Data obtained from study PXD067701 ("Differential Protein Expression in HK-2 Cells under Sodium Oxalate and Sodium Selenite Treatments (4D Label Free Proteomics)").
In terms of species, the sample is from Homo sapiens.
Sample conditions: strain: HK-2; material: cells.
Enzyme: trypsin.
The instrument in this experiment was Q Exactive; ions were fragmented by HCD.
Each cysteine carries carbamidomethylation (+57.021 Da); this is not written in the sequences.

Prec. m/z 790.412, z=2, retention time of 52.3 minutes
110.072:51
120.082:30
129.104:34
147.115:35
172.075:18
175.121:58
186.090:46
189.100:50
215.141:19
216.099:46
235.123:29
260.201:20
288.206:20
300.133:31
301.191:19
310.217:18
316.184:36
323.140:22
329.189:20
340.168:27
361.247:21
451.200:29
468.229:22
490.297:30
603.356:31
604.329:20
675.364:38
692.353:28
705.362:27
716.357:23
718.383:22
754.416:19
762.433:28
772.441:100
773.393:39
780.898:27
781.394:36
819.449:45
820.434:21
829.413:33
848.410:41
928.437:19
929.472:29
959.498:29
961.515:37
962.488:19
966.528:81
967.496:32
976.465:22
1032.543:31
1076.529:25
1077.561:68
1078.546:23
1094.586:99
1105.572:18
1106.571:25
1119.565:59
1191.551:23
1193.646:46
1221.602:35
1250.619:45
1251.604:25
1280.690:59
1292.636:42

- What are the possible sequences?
  1) GGGQSVQFTDIETLK: 0.99

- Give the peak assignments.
  imm. F 120.082
y_1-H2O 129.104
y_1 147.115
b_3 172.075
y_2 260.201
b_4 300.133
y_3 361.247
b_6-H2O 468.229
y_4 490.297
prec-H2O++ 781.394
y_7 819.449
y_8 966.528
y_9-NH3 1077.561
y_9 1094.586
y_10 1193.646
y_11 1280.690
Probably mixed in: SGAIMSALSDTEIQR (2+), giving y_1 175.121, b_3 216.099, b_4 329.189, y_9 1032.543, y_11 1250.619